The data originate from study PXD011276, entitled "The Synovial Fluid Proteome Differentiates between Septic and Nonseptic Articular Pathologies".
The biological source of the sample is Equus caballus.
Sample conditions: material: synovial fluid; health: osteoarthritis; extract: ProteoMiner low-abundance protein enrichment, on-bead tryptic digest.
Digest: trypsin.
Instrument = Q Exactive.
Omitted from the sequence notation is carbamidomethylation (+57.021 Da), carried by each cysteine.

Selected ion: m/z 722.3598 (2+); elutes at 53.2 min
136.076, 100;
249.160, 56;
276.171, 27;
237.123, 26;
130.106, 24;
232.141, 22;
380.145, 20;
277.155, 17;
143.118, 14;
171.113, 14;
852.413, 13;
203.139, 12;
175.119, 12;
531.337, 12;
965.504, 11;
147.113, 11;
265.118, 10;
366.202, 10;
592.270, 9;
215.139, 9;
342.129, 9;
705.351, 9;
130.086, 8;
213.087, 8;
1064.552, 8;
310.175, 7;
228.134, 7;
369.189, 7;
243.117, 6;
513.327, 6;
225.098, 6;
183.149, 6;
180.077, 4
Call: TYDVLFLGTSDGR (confident, 99%)
Explained intensity: 50%
Backbone bonds with an ion: 8 of 12
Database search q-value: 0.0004
Protein match: Semaphorin-4B (SEMA4B, F6UP61)
Identified fragments: 175.119: y1, 232.141: y2, 592.270: y6, 705.351: y7, 852.413: y8, 965.504: y9, 265.118: b2, 380.145: b3, 237.123: a2, 143.118: internal-LG-CO, 171.113: internal-LG, 136.076: Imm-Y